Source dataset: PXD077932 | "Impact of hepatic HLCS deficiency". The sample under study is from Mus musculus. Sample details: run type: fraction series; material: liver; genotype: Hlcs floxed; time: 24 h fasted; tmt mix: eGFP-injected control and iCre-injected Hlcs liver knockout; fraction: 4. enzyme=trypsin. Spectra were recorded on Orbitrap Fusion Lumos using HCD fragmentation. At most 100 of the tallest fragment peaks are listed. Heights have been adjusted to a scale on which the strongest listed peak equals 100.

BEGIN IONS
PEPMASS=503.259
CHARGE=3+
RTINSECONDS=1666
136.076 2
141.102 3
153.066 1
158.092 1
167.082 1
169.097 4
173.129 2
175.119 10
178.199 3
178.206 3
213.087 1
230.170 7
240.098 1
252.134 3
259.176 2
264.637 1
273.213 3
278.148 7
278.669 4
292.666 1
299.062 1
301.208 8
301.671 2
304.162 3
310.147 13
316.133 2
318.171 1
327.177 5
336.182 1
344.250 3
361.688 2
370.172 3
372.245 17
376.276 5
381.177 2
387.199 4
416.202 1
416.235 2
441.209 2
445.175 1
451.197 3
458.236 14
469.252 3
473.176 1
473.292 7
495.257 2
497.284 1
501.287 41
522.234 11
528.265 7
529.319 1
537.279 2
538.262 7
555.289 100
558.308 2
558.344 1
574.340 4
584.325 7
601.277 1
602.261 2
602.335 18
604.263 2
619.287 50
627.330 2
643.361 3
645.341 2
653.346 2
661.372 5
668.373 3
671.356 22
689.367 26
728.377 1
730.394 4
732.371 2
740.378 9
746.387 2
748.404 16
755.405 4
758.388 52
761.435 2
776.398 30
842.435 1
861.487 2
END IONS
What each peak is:
y5-CH4SO	555.289
b6-H2O	758.388
y5	619.287
b3	501.287
b6	776.398
b5	689.367
b5-H2O	671.356
b4	602.335
b2	372.245
a6	748.404
y4-CH4SO	458.236
y5++	310.147
y4	522.234
y1	175.119
b1	301.208
b4-H2O	584.325
y5-CH4SO++	278.148
whole tag	230.170
a3	473.292
a5	661.372
y3-CH4SO	387.199
internal PA	169.097
a4	574.340
y7-CH4SO	755.405
y3	451.197
internal PA-CO	141.102
y6-CH4SO	668.373
y2	304.162
a2	344.250
a1	273.213
y5-NH3	602.261
internal PAM(ox)	316.133
y6	732.371
y8-CH4SO	842.435
y1-NH3	158.092
internal PAM(ox)E	445.175
y5-H2O	601.277
Putative IDs:
* (tmt)-AAETSSIPAM(ox)ER | 99%
Monoisotopic mass: 1506.7551 Da | Bond coverage: 11 of 11 | Protein match: Acyl-CoA dehydrogenase family member 10 (Acad10, Q8K370) | Species: Mus musculus | Precursor neutral mass: 1506.755 Da